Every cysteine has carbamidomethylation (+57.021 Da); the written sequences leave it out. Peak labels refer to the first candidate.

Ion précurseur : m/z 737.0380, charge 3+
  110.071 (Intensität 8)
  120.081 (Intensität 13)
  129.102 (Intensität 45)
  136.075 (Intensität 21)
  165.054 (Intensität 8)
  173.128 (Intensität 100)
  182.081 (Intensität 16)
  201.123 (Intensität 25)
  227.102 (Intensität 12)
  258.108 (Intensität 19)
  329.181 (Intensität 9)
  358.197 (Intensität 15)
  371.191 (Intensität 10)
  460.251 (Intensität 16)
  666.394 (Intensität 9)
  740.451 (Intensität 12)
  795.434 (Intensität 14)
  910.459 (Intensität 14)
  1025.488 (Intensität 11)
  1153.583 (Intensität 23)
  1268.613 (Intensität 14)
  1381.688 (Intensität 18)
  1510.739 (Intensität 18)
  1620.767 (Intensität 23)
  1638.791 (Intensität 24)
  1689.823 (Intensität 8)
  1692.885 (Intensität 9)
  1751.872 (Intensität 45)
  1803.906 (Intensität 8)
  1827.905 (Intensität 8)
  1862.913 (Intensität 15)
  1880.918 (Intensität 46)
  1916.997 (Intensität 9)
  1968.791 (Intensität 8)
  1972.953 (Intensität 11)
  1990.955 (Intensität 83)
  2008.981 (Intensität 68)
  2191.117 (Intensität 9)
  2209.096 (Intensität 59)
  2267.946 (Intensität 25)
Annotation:
182.081	y1 +Y
666.394	y5
795.434	y6 +E
910.459	y7 +D
1025.488	y8 +D
1153.583	y9 +K
1268.613	y10 +D
1381.688	y11 +L
1510.739	y12 +E
1638.791	y13 +Q
1751.872	y14 +I
1880.918	y15 +E
2008.981	y16 +Q
201.123	b2 +SI
329.181	b3 +Q
1620.767	y13-H2O
1862.913	y15-H2O
1990.955	y16-H2O
173.128	a2
2209.096	prec
258.108	QE internal
371.191	IQE internal
136.075	imm. Y
Peptide candidates:
* SIQEIQELDKDDESLRKY (prob. 99%)
Modified residues: none
Precursor error: +0.5 ppm
Intensity explained: 75%
Backbone bonds with an ion: 13 of 17
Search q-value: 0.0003
Species: Mus musculus
Precursor neutral mass: 2208.092 Da
Order taken from the database: S1-I2, S14-K17

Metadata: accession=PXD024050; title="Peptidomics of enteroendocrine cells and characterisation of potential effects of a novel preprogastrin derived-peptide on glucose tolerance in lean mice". The sample under study is from Mus musculus. The peptides went into the measurement without being digested by a protease. The mass spectrometer was Q Exactive.